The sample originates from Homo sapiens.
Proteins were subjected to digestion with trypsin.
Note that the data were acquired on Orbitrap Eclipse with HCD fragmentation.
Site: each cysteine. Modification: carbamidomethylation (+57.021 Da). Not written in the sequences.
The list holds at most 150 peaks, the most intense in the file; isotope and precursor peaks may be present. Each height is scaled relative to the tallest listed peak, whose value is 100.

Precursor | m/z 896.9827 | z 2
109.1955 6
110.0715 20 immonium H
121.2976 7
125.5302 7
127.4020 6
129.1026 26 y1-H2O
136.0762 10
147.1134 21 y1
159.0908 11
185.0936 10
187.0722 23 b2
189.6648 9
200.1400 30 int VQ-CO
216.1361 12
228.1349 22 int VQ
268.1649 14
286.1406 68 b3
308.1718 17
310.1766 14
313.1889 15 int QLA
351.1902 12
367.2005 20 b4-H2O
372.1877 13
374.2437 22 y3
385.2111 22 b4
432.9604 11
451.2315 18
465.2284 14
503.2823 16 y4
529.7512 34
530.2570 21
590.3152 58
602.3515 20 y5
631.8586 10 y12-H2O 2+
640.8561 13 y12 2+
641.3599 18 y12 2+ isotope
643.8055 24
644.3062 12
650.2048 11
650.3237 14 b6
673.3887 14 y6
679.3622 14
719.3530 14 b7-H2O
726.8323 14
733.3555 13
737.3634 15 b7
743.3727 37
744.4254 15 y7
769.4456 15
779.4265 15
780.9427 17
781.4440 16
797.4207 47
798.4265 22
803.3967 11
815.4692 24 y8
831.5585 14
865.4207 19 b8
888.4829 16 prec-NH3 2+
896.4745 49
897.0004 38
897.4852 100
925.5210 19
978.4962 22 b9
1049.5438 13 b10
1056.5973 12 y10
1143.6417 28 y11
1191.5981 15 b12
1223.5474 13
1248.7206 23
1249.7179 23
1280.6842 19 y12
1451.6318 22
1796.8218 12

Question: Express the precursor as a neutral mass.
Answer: 1791.951 Da, the result of (m/z minus 1.00728) times 2.

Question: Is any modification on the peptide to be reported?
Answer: None to report.

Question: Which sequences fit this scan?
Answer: DAVVQHSQLAAAVENLK
How sure: confident

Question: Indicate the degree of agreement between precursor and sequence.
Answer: Calculation gives m/z 896.9812, hence an error of +1.6 ppm.

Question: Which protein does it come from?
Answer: Exocyst complex component 3 (EXOC3, O60645), residues 101 to 117.